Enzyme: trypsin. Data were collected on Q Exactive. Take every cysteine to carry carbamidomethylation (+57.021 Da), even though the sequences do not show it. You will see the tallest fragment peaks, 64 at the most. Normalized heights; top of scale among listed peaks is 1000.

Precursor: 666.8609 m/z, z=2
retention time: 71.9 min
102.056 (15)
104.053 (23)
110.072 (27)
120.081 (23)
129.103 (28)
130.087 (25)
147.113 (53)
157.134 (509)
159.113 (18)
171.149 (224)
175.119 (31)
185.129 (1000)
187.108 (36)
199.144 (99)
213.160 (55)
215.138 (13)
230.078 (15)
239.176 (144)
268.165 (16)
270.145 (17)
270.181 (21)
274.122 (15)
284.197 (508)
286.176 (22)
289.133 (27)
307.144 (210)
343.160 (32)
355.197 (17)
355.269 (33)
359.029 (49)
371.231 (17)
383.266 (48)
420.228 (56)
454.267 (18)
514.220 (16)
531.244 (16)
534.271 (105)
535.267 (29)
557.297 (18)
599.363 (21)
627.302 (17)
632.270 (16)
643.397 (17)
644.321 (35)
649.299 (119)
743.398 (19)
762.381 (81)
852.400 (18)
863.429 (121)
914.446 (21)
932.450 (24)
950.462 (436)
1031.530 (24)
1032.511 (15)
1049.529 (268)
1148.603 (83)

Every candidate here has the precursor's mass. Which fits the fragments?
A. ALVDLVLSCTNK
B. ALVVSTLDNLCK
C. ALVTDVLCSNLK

B: ALVVSTLDNLCK.

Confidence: near certain, 99%
Fragment ions: 147.113 is y1; 307.144 is y2; 420.228 is y3; 534.271 is y4; 649.299 is y5; 762.381 is y6; 863.429 is y7; 950.462 is y8; 1049.529 is y9; 1148.603 is y10; 185.129 is b2; 284.197 is b3; 383.266 is b4; 129.103 is y1-H2O; 130.087 is y1-NH3; 289.133 is y2-H2O; 632.270 is y5-NH3; 932.450 is y8-H2O; 1032.511 is y9-NH3; 157.134 is a2; 355.269 is a4; 159.113 is int(VS-CO); 171.149 is int(VV-CO); 187.108 is int(VS); 199.144 is int(VV); 213.160 is int(LV); 215.138 is int(TL); 230.078 is int(DN); 268.165 is int(VVS-H2O); 274.122 is int(LC); 286.176 is int(VVS); 343.160 is int(LDN)